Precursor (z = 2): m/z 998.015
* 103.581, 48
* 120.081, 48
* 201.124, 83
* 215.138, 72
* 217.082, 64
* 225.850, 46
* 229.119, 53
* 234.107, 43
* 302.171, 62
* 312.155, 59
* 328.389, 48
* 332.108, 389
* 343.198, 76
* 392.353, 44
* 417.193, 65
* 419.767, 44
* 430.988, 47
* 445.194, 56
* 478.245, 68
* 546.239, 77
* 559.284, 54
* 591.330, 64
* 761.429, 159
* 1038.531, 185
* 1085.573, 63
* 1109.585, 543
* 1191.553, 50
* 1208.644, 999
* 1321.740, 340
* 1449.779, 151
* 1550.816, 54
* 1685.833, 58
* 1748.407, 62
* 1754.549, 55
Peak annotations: int. VT (201.124) | int. IT (215.138) | b2 (217.082) | int. DI (229.119) | b3 (332.108) | int. ITQ (343.198) | b4 (445.194) | y4 (478.245) | b5 (546.239) | y5 (591.330) | y7 (761.429) | y9 (1038.531) | y10 (1109.585) | y11 (1208.644) | y12 (1321.740) | y13 (1449.779) | y14 (1550.816)
Matches: {"SEDITQIVANYGLICVTR": "99%"}
Modifications: none | Formula: C86H143N23O29S | Backbone bonds with an ion: 11 of 17 | Protein's organism: Homo sapiens | Measured neutral mass: 1994.015 Da | Stretches of unproven order: S1-E2, N10-Y11, G12-L13, C15-R18

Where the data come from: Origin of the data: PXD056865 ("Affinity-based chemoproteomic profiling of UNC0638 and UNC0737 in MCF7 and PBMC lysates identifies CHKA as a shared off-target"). The sample is from Homo sapiens. Conditions of this sample: strain: MCF7; material: whole cell lysate; extract: affinity pull-down on immobilised UNC0965 (biotinylated UNC0638). Proteolytic enzyme: trypsin. Note that the instrument was Q Exactive. These are deconvoluted peaks, so an ion of higher charge, the precursor included, can appear at its 1+ m/z.